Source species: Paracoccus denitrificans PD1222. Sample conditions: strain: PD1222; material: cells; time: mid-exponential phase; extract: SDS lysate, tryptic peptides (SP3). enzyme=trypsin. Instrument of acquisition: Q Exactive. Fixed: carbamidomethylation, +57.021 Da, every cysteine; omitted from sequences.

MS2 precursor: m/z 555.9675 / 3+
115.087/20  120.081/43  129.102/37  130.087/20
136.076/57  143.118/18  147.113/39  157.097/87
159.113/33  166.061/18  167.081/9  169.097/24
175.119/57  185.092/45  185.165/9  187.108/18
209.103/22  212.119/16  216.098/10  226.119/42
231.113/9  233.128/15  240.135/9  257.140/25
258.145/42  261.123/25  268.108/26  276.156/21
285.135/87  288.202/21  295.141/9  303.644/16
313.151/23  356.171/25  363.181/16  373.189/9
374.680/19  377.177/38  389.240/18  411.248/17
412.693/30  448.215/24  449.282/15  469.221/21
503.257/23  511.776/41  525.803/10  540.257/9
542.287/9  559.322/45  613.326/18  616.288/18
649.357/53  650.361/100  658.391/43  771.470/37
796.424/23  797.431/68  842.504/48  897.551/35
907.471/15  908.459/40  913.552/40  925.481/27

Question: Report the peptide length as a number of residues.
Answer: It contains 15 residues.

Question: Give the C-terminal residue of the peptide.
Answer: R, that is, arginine.

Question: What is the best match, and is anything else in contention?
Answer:
1) FHAPYHAALVAEIAR 99%

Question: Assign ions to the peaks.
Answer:
  285.135 b2
  136.076 imm(Y)
  175.119 y1
  842.504 y8
  559.322 y5
  120.081 imm(F)
  658.391 y6
  913.552 y9
  377.177 b6^2
  771.470 y7
  412.693 b7^2
  356.171 b3
  257.140 a2
  448.215 b8^2
  469.221 int. HAPY
  616.288 b5
  525.803 y10^2
  542.287 y5-17
  540.257 int. PYHAA
Looks chimeric with: SPQFPYIEK, charge 2, m/z 554.79; its peaks: y1 147.113, b2 185.092, y2 276.156, b3 313.151, y3 389.240, y5 649.357, y6 796.424